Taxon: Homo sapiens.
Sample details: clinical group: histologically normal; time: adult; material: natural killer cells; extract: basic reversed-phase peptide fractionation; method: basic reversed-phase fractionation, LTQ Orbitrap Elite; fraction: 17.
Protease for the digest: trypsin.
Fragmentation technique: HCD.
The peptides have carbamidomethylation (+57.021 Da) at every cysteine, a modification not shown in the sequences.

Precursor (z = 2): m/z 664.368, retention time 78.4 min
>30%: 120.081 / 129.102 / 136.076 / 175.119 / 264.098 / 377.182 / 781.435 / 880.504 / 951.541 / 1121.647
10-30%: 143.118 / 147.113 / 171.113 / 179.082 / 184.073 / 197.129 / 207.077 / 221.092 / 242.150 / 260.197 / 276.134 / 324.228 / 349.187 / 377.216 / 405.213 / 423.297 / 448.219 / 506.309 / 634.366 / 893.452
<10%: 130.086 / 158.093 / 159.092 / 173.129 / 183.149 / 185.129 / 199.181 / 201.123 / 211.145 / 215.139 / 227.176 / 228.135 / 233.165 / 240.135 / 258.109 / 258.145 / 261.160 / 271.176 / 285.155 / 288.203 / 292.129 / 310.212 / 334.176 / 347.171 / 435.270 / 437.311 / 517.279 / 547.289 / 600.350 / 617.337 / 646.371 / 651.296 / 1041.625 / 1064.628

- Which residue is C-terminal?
  Arginine [R].

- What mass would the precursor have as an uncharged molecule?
  In daltons, 1326.721, from (m/z − 1.00728) × 2.

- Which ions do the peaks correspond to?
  {"y1": 175.12, "y2": 288.20, "y3": 435.27, "y4": 506.31, "y5": 634.37, "y6": 781.44, "y7": 880.50, "y8": 951.54, "y9": 1064.63, "y10": 1121.65, "b1": 207.08, "b2": 264.10, "b3": 377.18, "b4": 448.22, "b5": 547.29, "b8": 893.45, "y1-NH3": 158.09, "y2-NH3": 271.18, "y5-NH3": 617.34, "a1": 179.08, "a3": 349.19, "internal GL-CO": 143.12, "internal GL": 171.11, "internal LA": 185.13, "internal FL-CO": 233.17, "internal GLA": 242.15, "internal FL": 261.16, "internal FQ": 276.13, "internal FQA": 347.17, "imm(F)": 120.08, "imm(Y)": 136.08}

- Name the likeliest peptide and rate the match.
  (+43.01)-YGLAVFQAFLR
ID confidence: almost certain

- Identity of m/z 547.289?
  The annotation at m/z 547.289 is b5, which stands for the first 5 residues (YGLAV), charge 1+.

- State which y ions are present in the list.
  y1, y2, y3, y4, y5, y6, y7, y8, y9 and y10.

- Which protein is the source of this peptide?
  Regulator of G-protein signaling 3 (RGS3, P49796), residues 1082 to 1092.

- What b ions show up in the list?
  b1, b2, b3, b4, b5 and b8.